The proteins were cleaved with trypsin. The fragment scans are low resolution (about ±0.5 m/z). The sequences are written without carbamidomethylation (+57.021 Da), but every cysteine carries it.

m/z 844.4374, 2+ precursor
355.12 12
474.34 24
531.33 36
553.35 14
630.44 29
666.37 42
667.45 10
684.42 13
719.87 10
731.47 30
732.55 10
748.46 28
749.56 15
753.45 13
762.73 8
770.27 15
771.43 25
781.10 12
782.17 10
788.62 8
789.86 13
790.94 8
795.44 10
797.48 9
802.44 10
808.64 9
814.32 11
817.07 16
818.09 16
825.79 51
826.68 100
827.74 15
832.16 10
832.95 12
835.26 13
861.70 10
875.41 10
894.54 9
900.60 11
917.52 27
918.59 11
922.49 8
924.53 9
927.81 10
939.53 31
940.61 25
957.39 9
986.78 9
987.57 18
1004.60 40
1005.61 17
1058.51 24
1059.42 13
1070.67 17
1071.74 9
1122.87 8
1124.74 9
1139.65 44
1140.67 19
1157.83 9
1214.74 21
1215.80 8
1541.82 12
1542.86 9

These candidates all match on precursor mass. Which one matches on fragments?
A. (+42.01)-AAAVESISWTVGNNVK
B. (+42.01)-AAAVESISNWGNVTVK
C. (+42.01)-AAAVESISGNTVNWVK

Answer: A
b and y ions that find a matching peak: 15 for A, 8 for B and 7 for C.

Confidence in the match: confident
Annotated peaks:
mz,ion
1139.65,b11-H2O
666.37,b7-H2O
1004.60,y9
531.33,y5
939.53,b9-H2O
731.47,y7
630.44,y6
917.52,y8
771.43,b8
1058.51,b10
474.34,y4
1214.74,b12
1140.67,b11-H2O isotope
987.57,y9-NH3
1005.61,y9 isotope
553.35,b6-H2O
684.42,b7
753.45,b8-H2O
1059.42,b10 isotope
1541.82,b15
355.12,b4
918.59,y8 isotope
667.45,b7-H2O isotope
732.55,y7 isotope
1542.86,b15 isotope
957.39,b9
1215.80,b12 isotope